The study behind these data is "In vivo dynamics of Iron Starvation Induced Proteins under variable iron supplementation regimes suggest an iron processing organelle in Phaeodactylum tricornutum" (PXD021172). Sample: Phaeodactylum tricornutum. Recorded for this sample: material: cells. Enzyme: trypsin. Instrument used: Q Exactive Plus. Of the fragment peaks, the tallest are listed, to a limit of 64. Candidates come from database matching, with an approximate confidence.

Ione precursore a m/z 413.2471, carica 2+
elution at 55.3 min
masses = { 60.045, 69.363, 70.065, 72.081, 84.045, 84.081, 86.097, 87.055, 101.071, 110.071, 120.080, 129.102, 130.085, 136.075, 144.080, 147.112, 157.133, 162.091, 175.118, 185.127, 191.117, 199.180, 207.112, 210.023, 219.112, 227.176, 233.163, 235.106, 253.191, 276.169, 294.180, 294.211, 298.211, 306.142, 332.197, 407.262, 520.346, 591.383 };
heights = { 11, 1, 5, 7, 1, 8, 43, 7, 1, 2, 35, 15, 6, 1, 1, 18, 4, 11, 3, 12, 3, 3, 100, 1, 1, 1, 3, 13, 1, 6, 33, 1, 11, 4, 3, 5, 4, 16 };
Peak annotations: a1+ (60.045); immonium K-NH3 (84.081); immonium L/I (86.097); immonium F (120.080); y1-H2O+ (129.102); y1-NH3+ (130.085); y1+ (147.112); internal AL-CO (157.133); internal AL (185.127); internal FA-CO (191.117); internal LI-CO (199.180); a2+ (207.112); internal FA (219.112); internal LI (227.176); b2+ (235.106); y2-H2O+ (276.169); y2+ (294.180); internal ALI (298.211); b3+ (306.142); internal FAL (332.197); y3+ (407.262); y4+ (520.346); y5+ (591.383)
Call: SFALIFK, 99%
Formula: C42H64N8O9
Mass error: +0.0 ppm
Intensity explained: 88%
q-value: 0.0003
Protein match: Uncharacterized protein (PTTT1_LOCUS32955, A0A8J9TGE7)
Measured neutral mass: 824.480 Da